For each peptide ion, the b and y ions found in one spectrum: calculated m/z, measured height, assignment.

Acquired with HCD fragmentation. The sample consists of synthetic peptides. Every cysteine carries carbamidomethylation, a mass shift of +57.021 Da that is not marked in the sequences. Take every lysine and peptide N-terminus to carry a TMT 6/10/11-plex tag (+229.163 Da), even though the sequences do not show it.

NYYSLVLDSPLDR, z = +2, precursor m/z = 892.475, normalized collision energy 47
<pre>
175.119: 999 y(1)
290.146: 80 y(2)
344.213: 789 b(1)
403.230: 20 y(3)
500.283: 130 y(4)
507.276: 390 b(2)
587.315: 450 y(5)
670.340: 220 b(3)
702.342: 20 y(6)
757.372: 290 b(4)
870.456: 120 b(5)
969.524: 40 b(6)
1114.610: 10 y(10)
</pre>

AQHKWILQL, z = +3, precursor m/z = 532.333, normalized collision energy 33
<pre>
132.102: 68 y(1)
260.160: 151 y(2)
283.666: 110 b(3)^2
301.207: 27 b(1)
373.245: 68 y(3)
429.266: 82 b(2)
462.295: 999 b(4)^2
555.335: 643 b(5)^2
566.325: 27 b(3)
611.877: 794 b(6)^2
668.419: 493 b(7)^2
732.448: 82 b(8)^2
</pre>

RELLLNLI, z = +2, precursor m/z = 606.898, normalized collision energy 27
<pre>
132.102: 30 y(1)
245.186: 70 y(2)
359.229: 20 y(3)
371.245: 30 b(4)^2
427.787: 70 b(5)^2
484.808: 460 b(6)^2
515.314: 30 b(2)
541.350: 999 b(7)^2
628.398: 30 b(3)
741.482: 30 b(4)
854.566: 60 b(5)
968.609: 100 b(6)
1081.693: 40 b(7)
</pre>

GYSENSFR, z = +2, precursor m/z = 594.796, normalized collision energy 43
<pre>
175.119: 999 y(1)
287.192: 270 b(1)
322.187: 150 y(2)
409.219: 130 y(3)
450.255: 370 b(2)
523.262: 350 y(4)
537.287: 420 b(3)
652.305: 80 y(5)
666.330: 649 b(4)
739.337: 150 y(6)
780.373: 519 b(5)
867.405: 240 b(6)
902.400: 70 y(7)
</pre>

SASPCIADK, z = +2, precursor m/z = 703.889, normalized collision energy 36
<pre>
317.202: 230 b(1)
376.276: 999 y(1)
388.239: 380 b(2)
475.271: 490 b(3)
491.303: 210 y(2)
562.340: 290 y(3)
675.424: 80 y(4)
732.355: 120 b(5)
845.439: 90 b(6)
932.507: 519 y(6)
1019.539: 250 y(7)
1031.503: 310 b(8)
1090.576: 70 y(8)
</pre>

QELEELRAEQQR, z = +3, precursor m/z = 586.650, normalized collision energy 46
<pre>
175.119: 969 y(1)
303.178: 120 y(2)
358.229: 490 b(1)
431.236: 230 y(3)
450.754: 320 y(7)^2
487.271: 999 b(2)
515.275: 70 y(8)^2
560.279: 130 y(4)
564.317: 60 b(7)^2
600.355: 400 b(3)
631.316: 470 y(5)
636.339: 80 y(10)^2
664.356: 70 b(9)^2
700.860: 40 y(11)^2
728.386: 120 b(10)^2
729.398: 460 b(4)
858.441: 260 b(5)
971.525: 60 b(6)
</pre>

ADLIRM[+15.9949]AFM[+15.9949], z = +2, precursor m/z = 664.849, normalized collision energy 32
<pre>
166.053: 450 y(1)
301.207: 225 b(1)
313.122: 300 y(2)
384.159: 50 y(3)
399.755: 375 b(5)^2
416.234: 999 b(2)
473.273: 75 b(6)^2
508.792: 175 b(7)^2
529.318: 300 b(3)
531.194: 25 y(4)
582.326: 599 b(8)^2
642.402: 500 b(4)
687.295: 50 y(5)
798.503: 75 b(5)
800.379: 25 y(6)
913.463: 175 y(7)
1028.490: 75 y(8)
1163.644: 25 b(8)
</pre>